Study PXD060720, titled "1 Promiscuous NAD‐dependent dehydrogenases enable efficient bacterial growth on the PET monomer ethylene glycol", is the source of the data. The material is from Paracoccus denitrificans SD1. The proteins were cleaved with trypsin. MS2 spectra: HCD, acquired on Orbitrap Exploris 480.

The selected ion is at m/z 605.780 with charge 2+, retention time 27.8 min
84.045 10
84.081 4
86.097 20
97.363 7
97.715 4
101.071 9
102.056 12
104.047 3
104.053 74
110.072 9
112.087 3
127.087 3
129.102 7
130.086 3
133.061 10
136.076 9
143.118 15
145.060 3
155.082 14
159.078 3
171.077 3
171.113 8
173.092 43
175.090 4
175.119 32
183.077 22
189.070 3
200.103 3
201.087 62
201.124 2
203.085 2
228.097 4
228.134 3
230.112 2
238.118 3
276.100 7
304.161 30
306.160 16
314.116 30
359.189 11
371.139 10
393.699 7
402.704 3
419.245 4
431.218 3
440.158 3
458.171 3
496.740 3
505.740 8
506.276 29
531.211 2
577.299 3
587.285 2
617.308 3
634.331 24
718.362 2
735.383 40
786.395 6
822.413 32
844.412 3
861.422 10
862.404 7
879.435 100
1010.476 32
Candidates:
1. EAMGSTQSIMR, almost certain
Mods: none | Molecular formula: C47H83N15O18S2 | Calculated monoisotopic mass: 1209.5482 Da | Matched intensity: 80% | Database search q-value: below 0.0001 | Protein: Glutathione hydrolase proenzyme (Pden_0660, A1AZS8) | Location: 547-557 | Residues the ladder does not order: E1-A2
Assignments: immonium E-H2O 84.045 | immonium L/I 86.097 | immonium Q 101.071 | a1 102.056 | immonium M 104.053 | immonium R-NH3 112.087 | int. GS 145.060 | a2 173.092 | int. AM-CO 175.090 | y1 175.119 | b2-H2O 183.077 | int. MG 189.070 | b2 201.087 | int. SI 201.124 | int. AM 203.085 | int. TQ 230.112 | int. MGS 276.100 | y2 306.160 | b3-H2O 314.116 | y6-H2O^2 359.189 | b4-H2O 371.139 | y7-H2O^2 402.704 | y3 419.245 | y8-H2O^2 431.218 | b5-H2O 458.171 | y9-H2O^2 496.740 | y9^2 505.740 | y4 506.276 | y5-NH3 617.308 | y5 634.331 | y6-NH3 718.362 | y6 735.383 | y7 822.413 | y8-H2O 861.422 | y8-NH3 862.404 | y8 879.435 | y9 1010.476